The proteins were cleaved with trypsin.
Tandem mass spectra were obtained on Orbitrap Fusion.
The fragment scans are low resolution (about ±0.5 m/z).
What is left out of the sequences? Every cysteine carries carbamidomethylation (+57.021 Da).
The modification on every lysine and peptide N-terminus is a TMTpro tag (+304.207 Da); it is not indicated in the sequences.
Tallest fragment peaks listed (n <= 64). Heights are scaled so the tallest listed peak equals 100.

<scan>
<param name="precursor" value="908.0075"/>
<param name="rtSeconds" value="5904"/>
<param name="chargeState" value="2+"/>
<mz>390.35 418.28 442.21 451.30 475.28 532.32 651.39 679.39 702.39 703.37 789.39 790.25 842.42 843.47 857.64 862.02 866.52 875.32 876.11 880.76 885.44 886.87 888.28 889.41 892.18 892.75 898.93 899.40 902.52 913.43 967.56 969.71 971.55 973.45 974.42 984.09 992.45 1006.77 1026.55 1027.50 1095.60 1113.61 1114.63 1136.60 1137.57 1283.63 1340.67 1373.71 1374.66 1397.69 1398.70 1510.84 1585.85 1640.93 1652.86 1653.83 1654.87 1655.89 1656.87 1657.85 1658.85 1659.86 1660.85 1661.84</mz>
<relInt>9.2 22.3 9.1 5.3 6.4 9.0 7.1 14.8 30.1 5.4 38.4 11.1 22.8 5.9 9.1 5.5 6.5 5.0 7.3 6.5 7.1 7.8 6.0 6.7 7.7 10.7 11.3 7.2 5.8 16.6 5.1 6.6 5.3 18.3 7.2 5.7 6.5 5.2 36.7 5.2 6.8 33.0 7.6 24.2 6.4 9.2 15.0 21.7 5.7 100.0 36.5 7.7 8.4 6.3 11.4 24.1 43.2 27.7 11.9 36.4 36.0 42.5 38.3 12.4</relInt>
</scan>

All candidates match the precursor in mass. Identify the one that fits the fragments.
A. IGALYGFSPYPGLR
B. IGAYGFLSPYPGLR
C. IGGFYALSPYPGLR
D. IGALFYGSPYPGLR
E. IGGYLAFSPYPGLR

C, sequence IGGFYALSPYPGLR.

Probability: 99%
Matched peaks:
y4: 442.21
y6: 702.39
y7: 789.39
y8: 902.52
y9: 973.45
y10: 1136.60
y11: 1283.63
y12: 1340.67
y13: 1397.69
b1: 418.28
b2: 475.28
b3: 532.32
b4: 679.39
b5: 842.42
b6: 913.43
b7: 1026.55
b8: 1113.61
b10: 1373.71
b13: 1640.93
b8-H2O: 1095.60
a1: 390.35
a4: 651.39
p-H2O 2+: 898.93
y6 13C: 703.37
y7 13C: 790.25
b5 13C: 843.47
y9 13C: 974.42
b7 13C: 1027.50
b8 13C: 1114.63
y10 13C: 1137.57
b10 13C: 1374.66
y13 13C: 1398.70